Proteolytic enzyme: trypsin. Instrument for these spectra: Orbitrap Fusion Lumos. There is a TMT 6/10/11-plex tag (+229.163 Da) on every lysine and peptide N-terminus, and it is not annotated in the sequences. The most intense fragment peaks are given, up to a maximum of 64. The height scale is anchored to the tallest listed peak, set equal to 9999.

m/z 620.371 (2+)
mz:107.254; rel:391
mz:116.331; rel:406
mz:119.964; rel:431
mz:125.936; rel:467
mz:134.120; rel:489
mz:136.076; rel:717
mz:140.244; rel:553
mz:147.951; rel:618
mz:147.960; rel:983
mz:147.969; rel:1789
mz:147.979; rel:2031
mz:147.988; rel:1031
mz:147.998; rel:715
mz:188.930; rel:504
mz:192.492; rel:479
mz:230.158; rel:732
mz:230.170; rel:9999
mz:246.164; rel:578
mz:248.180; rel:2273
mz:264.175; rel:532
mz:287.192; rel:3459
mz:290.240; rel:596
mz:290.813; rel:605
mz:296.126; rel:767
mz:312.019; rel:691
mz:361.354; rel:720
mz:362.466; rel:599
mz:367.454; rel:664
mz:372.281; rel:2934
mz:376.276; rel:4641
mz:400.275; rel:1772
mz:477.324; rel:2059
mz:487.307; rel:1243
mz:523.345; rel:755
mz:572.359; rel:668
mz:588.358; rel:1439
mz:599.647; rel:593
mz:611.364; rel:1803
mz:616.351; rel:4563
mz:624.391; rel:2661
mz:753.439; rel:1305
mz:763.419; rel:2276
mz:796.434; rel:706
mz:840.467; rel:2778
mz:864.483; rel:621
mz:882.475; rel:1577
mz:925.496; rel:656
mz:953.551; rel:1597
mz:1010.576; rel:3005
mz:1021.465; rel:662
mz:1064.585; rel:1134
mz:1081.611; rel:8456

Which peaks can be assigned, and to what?
376.276	y1+
477.324	y2+
624.391	y3+
753.439	y4+
840.467	y5+
953.551	y6+
287.192	b1+
400.275	b2+
487.307	b3+
616.351	b4+
763.419	b5+
372.281	a2+
588.358	a4+
611.364	precursor-H2O++
230.170	intact tag

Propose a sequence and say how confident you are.
GLSEFTK
Confidence in the match: 0.99

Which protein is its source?
POF1B actin binding protein (POF1B, A0A8C0S6P9), residues 305 to 311.

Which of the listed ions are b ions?
b1, b2, b3, b4 and b5.

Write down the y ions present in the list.
y1, y2, y3, y4, y5 and y6.

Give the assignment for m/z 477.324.
The m/z 477.324 peak is y2+, meaning the last 2 residues (TK), charge 1+.